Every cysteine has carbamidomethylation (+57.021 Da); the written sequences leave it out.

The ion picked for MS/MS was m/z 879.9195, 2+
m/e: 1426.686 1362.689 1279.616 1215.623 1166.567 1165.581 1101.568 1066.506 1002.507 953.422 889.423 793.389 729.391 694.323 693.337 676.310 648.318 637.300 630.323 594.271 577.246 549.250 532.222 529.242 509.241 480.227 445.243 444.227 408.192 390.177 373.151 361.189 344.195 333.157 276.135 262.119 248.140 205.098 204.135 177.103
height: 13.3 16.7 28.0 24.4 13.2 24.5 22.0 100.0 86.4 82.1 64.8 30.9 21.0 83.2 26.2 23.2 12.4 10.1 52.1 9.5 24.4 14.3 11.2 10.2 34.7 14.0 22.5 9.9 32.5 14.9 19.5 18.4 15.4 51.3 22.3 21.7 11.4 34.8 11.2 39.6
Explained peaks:
204.135	y2
408.192	y4
509.241	y5
637.300	y6
694.323	y7
793.389	y8
953.422	y9
1066.506	y10
1165.581	y11
1279.616	y12
1426.686	y13
205.098	b2
333.157	b3
480.227	b4
594.271	b5
693.337	b6
344.195	y4-64
445.243	y5-64
630.323	y7-64
729.391	y8-64
889.423	y9-64
1002.507	y10-64
1215.623	y12-64
1362.689	y13-64
577.246	b5-17
676.310	b6-17
177.103	a2
248.140	FQ-28 internal
262.119	FN internal
276.135	FQ internal
361.189	FNV internal
390.177	QFN internal
Possible peptides: {"GFQFNVICVGQTGM(+15.99)GK": "99%"}
Modified residues: oxidation on M14
Precursor error: +0.9 ppm
Intensity explained: 90%
Cleavages seen: 12 of 15
Order not shown by the fragments: G1-F2, G13-M14, G15-K16

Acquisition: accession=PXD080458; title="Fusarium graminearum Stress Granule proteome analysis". Sample source (organism): Fusarium graminearum. The sample: extract: stress granule-enriched fraction. Digest: trypsin. Instrument: Q Exactive.